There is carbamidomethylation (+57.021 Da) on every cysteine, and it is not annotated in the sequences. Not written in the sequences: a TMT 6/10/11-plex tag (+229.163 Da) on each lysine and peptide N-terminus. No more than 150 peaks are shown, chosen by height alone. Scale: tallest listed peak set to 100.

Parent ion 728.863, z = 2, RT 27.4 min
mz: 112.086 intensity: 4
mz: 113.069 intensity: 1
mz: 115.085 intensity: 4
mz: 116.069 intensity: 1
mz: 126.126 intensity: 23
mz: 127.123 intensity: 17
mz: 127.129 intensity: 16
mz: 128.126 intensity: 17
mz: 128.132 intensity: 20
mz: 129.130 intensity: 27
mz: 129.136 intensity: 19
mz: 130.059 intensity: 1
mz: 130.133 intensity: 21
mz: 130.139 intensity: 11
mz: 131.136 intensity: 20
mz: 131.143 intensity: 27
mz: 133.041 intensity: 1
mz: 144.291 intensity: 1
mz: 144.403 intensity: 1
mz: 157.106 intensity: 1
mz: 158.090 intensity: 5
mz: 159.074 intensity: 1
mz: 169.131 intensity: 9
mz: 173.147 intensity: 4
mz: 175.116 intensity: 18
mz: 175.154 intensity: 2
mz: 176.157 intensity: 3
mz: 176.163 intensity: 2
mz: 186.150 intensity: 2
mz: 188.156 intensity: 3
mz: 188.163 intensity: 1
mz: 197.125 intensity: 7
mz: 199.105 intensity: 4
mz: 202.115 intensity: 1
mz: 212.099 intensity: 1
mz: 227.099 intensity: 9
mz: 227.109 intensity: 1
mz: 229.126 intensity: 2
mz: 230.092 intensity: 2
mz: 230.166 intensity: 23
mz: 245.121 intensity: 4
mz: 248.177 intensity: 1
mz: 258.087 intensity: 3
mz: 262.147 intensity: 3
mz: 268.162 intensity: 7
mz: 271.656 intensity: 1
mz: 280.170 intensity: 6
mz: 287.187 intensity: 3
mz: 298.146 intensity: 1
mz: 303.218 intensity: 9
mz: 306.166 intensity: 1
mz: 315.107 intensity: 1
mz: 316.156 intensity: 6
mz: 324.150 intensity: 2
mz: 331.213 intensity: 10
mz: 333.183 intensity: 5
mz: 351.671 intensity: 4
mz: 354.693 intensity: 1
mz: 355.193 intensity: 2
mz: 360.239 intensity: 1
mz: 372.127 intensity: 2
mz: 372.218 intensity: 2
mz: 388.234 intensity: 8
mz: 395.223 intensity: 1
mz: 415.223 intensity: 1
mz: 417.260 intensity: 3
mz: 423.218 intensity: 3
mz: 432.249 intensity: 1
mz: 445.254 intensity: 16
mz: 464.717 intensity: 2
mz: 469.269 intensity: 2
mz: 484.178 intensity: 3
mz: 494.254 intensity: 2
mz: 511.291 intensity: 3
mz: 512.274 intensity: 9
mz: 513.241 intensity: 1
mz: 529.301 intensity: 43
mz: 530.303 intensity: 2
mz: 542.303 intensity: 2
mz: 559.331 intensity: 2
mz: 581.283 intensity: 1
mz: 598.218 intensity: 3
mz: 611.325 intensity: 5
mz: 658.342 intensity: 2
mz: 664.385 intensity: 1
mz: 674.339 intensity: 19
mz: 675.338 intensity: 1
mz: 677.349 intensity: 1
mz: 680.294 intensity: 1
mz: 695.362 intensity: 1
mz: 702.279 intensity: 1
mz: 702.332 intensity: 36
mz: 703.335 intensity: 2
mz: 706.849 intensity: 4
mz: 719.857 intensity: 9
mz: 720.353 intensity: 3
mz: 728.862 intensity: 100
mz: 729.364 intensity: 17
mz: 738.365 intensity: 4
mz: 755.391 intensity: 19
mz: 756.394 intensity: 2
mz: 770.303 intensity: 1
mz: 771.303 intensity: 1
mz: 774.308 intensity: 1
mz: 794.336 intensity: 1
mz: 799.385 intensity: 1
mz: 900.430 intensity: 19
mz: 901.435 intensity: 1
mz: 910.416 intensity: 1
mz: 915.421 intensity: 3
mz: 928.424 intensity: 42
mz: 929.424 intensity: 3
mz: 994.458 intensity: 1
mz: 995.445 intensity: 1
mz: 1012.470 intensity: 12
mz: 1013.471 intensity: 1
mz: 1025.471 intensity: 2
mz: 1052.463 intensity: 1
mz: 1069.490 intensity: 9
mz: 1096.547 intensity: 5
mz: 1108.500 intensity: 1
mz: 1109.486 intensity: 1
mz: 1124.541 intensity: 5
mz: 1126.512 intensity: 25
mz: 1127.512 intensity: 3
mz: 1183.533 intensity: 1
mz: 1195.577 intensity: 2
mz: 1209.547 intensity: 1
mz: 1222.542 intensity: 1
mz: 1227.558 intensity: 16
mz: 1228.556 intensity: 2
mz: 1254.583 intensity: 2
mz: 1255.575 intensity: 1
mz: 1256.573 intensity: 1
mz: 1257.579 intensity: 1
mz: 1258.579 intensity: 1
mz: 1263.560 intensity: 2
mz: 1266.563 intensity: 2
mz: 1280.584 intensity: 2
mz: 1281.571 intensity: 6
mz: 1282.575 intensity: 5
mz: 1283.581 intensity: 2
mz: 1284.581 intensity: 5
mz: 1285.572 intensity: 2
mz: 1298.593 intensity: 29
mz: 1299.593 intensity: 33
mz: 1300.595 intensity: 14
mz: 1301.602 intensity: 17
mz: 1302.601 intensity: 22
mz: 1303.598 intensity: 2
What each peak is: 175.116 [y1], 262.147 [y2], 333.183 [y3], 432.249 [y4], 529.301 [y5], 658.342 [y6], 755.391 [y7], 915.421 [y8], 1012.470 [y9], 1069.490 [y10], 1126.512 [y11], 331.213 [b1], 388.234 [b2], 445.254 [b3], 542.303 [b4], 702.332 [b5], 799.385 [b6], 928.424 [b7], 1025.471 [b8], 1124.541 [b9], 1195.577 [b10], 157.106 [y1-18], 158.090 [y1-17], 245.121 [y2-17], 316.156 [y3-17], 415.223 [y4-17], 511.291 [y5-18], 512.274 [y5-17], 738.365 [y7-17], 994.458 [y9-18], 995.445 [y9-17], 1052.463 [y10-17], 1108.500 [y11-18], 1109.486 [y11-17], 910.416 [b7-18], 303.218 [a1], 360.239 [a2], 417.260 [a3], 674.339 [a5], 900.430 [a7], 1096.547 [a9], 719.857 [p-18^2], 728.862 [p^2], 159.074 [internal-AS], 169.131 [internal-PV-28], 197.125 [internal-PV], 199.105 [internal-PE-28], 212.099 [internal-GGP], 227.099 [internal-PE], 230.092 [internal-PC-28], 258.087 [internal-PC], 268.162 [internal-PVA], 315.107 [internal-GPC], 324.150 [internal-PEP], 355.193 [internal-PVAS], 372.127 [internal-GGPC], 423.218 [internal-PEPV], 484.178 [internal-PCPE], 494.254 [internal-PEPVA], 581.283 [internal-PEPVAS], 680.294 [internal-PCPEPV], 112.086 [imm(R-17)], 133.041 [imm(C(cam))], 230.166 [whole tag], 126.126 [reporter ion], 127.123 [reporter ion], 127.129 [reporter ion], 128.126 [reporter ion], 128.132 [reporter ion], 129.130 [reporter ion], 129.136 [reporter ion], 130.133 [reporter ion], 130.139 [reporter ion], 131.136 [reporter ion], 131.143 [reporter ion], 530.303 [y5+i], 675.338 [a5+i], 703.335 [b5+i], 720.353 [p-18^2+i], 729.364 [p^2+i], 756.394 [y7+i], 901.435 [a7+i], 929.424 [b7+i], 1013.471 [y9+i], 1127.512 [y11+i]
Proposed peptide: TGGPCPEPVASR (99%)
Mods: only the fixed ones
Calculated monoisotopic mass: 1455.7343 Da
Matched intensity: 76%
Protein: Transforming acidic coiled-coil-containing protein 1 (Tacc1, Q6Y685)
Position in protein: 216-227

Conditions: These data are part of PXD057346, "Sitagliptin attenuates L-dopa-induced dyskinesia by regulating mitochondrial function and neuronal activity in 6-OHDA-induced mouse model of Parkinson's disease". Species sampled: Mus musculus. Conditions of this sample: run type: fraction series; material: striatum; mixed conditions: vehicle + L-dopa and sitagliptin + L-dopa; fraction: fraction 01. Enzyme: trypsin. Spectra were acquired by HCD fragmentation; the instrument was Orbitrap Exploris 240.